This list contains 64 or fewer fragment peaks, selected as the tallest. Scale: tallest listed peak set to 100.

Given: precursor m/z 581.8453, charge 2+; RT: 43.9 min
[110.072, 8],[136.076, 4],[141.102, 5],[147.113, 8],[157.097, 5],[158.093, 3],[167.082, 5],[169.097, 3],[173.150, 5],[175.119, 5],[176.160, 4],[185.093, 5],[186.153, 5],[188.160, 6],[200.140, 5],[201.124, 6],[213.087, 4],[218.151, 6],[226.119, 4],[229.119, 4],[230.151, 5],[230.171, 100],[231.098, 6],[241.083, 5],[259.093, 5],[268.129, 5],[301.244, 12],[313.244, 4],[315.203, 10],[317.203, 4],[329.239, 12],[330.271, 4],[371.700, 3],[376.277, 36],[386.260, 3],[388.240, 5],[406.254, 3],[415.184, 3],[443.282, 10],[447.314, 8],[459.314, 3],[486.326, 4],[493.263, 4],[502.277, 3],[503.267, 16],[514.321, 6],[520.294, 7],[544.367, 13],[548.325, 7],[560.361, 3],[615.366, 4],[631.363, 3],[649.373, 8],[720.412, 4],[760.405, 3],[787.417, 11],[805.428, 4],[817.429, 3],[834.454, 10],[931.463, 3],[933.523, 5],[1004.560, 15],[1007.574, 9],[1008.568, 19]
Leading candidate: [TMT6plex]-VNATGDK[TMT6plex]
Est. probability: 99%
Modifications: a TMT 6/10/11-plex tag on the N-terminus and a TMT 6/10/11-plex tag on K7
Chemical formula: C44[13C]8H89N11[15N]2O16
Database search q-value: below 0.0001
Precursor neutral mass: 1161.676 Da
Stretches of unproven order: G5-D6
Fragment ions:
[110.072, 8] (n/a),[136.076, 4] (n/a),[141.102, 5] (n/a),[147.113, 8] (n/a),[157.097, 5] (n/a),[158.093, 3] (n/a),[167.082, 5] (n/a),[169.097, 3] (n/a),[173.150, 5] (n/a),[175.119, 5] (n/a),[176.160, 4] (n/a),[185.093, 5] (n/a),[186.153, 5] (n/a),[188.160, 6] (n/a),[200.140, 5] (n/a),[201.124, 6] (n/a),[213.087, 4] (n/a),[218.151, 6] (n/a),[226.119, 4] (n/a),[229.119, 4] (n/a),[230.151, 5] (n/a),[230.171, 100] (cleaved tag),[231.098, 6] (n/a),[241.083, 5] (n/a),[259.093, 5] (n/a),[268.129, 5] (n/a),[301.244, 12] (a1),[313.244, 4] (n/a),[315.203, 10] (n/a),[317.203, 4] (n/a),[329.239, 12] (b1),[330.271, 4] (n/a),[371.700, 3] (n/a),[376.277, 36] (y1),[386.260, 3] (n/a),[388.240, 5] (n/a),[406.254, 3] (n/a),[415.184, 3] (n/a),[443.282, 10] (b2),[447.314, 8] (n/a),[459.314, 3] (n/a),[486.326, 4] (a3),[493.263, 4] (n/a),[502.277, 3] (n/a),[503.267, 16] (n/a),[514.321, 6] (b3),[520.294, 7] (n/a),[544.367, 13] (n/a),[548.325, 7] (y3),[560.361, 3] (n/a),[615.366, 4] (b4),[631.363, 3] (y4-H2O),[649.373, 8] (y4),[720.412, 4] (y5),[760.405, 3] (n/a),[787.417, 11] (b6),[805.428, 4] (n/a),[817.429, 3] (y6-NH3),[834.454, 10] (y6),[931.463, 3] (n/a),[933.523, 5] (n/a),[1004.560, 15] (n/a),[1007.574, 9] (n/a),[1008.568, 19] (n/a)

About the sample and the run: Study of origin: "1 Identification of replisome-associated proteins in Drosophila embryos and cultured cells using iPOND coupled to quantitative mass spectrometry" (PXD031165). The sample under study is from Drosophila melanogaster. Sample conditions: extract: iPOND streptavidin pull-down of EdU-labelled nascent chromatin; multiplexed conditions: EdU pulse and thymidine chase replicates. The peptides result from digestion with trypsin. Precursor fragmentation: HCD.